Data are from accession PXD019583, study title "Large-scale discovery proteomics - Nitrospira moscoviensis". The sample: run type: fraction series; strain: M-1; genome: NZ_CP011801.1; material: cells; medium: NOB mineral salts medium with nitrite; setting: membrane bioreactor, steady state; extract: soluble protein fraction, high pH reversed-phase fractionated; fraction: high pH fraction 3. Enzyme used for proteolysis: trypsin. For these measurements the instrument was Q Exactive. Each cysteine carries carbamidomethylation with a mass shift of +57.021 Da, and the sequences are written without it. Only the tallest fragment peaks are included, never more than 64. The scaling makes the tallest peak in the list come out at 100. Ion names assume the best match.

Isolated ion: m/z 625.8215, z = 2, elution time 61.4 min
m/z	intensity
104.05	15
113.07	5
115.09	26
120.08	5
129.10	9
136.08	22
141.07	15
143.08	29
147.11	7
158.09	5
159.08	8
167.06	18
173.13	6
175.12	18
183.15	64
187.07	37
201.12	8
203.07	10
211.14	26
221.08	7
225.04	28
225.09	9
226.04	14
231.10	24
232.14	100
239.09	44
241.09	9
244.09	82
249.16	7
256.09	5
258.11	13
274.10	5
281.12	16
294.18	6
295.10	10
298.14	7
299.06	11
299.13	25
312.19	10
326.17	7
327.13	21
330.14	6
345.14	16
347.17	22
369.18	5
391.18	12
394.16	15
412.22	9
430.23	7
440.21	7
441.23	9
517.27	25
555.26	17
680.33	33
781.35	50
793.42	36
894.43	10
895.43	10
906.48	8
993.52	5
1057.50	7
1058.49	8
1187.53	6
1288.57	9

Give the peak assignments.
- y1 +R, 175.12
- y2 +G, 232.14
- y3 +N[Deamidated], 347.17
- y5 +GL, 517.27
- y6 +Y, 680.33
- y7 +L, 793.42
- b2 +AA, 143.08
- b3 +D, 258.11
- b4 +S, 345.14
- y1-NH3, 158.09
- y3-NH3, 330.14
- b4-H2O, 327.13
- b5-H2O, 440.21
- a2, 115.09
- internal-ADS-H2O, 256.09
- internal-ADS, 274.10
- imm(Y), 136.08

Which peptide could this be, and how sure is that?
AADSILYGLN[Deamidated]GR [near certain, 99%]

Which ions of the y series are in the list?
y1, y2, y3, y5, y6 and y7.

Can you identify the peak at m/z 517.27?
Ion y5 is the peak at m/z 517.27: the last 5 residues (GLNGR), charge 1+.